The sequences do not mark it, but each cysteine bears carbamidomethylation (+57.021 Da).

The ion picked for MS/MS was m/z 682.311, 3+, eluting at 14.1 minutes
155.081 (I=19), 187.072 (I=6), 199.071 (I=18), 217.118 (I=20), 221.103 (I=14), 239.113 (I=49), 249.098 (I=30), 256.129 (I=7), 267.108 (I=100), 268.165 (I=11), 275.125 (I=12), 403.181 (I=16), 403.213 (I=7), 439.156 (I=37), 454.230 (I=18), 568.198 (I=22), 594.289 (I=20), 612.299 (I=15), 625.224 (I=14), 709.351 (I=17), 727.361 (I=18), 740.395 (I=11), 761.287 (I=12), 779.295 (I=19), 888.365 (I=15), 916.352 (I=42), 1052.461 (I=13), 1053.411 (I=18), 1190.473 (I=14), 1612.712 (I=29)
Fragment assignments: y2+ +TP 217.118 | y4+ +EG 403.181 | y8+ 727.361 | b2+ +HE 267.108 | b4+ +GD 439.156 | b5+ +E 568.198 | b6+ +G 625.224 | b8+ +PG 779.295 | b9+ +H 916.352 | b10+ +H 1053.411 | b11+ +H 1190.473 | y3-H2O+ 256.129 | y7-H2O+ 612.299 | y8-H2O+ 709.351 | b2-H2O+ 249.098 | b8-H2O+ 761.287 | a2+ 239.113 | a9+ 888.365 | internal GP 155.081 | internal EG 187.072 | internal PGL 268.165 | internal HH 275.125 | internal PGLGE 454.230
Rank 1: HEGDEGPGHHHKPGLGEGTP
Confidence: 0.99
Lower-ranked matches: none found
Explained intensity: 83%
Backbone bonds with an ion: 11 of 19
Protein match: Protein S100-A9 (S100A9, P06702)
Protein positions: 95-114
Measured neutral mass: 2043.911 Da
Residues whose order the peaks leave open: H1-E2, G3-D4, P7-G8, P13-G16, E17-G18, T19-P20

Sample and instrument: Organism(s): Homo sapiens. Sample conditions: material: neutrophil extracellular trap proteins (nuclease-released); treatment: PMA (phorbol 12-myristate 13-acetate); dose: 50 nM; time: 4 h stimulation; medium: RPMI 1640 with 2% human AB serum. The sample was digested using trypsin. The instrument used was Q Exactive.